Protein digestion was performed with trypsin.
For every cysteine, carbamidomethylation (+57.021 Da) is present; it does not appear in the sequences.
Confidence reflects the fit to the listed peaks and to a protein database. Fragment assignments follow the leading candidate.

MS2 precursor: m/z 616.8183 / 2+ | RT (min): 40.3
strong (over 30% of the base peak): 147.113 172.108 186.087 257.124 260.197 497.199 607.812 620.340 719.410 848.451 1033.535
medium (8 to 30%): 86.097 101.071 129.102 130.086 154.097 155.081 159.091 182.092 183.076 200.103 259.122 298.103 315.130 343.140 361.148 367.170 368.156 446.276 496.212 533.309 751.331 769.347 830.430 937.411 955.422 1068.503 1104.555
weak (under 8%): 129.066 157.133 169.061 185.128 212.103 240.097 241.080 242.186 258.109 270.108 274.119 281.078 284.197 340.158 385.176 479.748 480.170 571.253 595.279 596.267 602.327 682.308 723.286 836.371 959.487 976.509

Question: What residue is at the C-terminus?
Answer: Lysine, symbol K.

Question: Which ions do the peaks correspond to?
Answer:
86.097  imm(L/I)
101.071  a1
129.066  int. AG
129.102  y1-H2O
130.086  y1-NH3
147.113  y1
159.091  imm(W)
172.108  a2
182.092  b2-H2O
183.076  b2-NH3
186.087  int. GQ
200.103  b2
240.097  b3-NH3
242.186  y2-H2O
257.124  b3
258.109  int. QE
260.197  y2
274.119  int. SW
315.130  int. GQE
343.140  int. SSW-H2O
361.148  int. SSW
367.170  b4-H2O
368.156  b4-NH3
446.276  y3
479.748  y8-H2O++
496.212  b5-H2O
497.199  b5-NH3
533.309  y4
595.279  b6-H2O
596.267  b6-NH3
602.327  y5-H2O
607.812  precursor-H2O++
620.340  y5
719.410  y6
769.347  b8-H2O
848.451  y7
955.422  b9-H2O
959.487  y8-NH3
976.509  y8
1033.535  y9
1068.503  b10-H2O

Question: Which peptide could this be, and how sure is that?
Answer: QAGQEVSSWLK (prob. 99%)

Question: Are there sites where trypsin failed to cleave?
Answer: None were missed.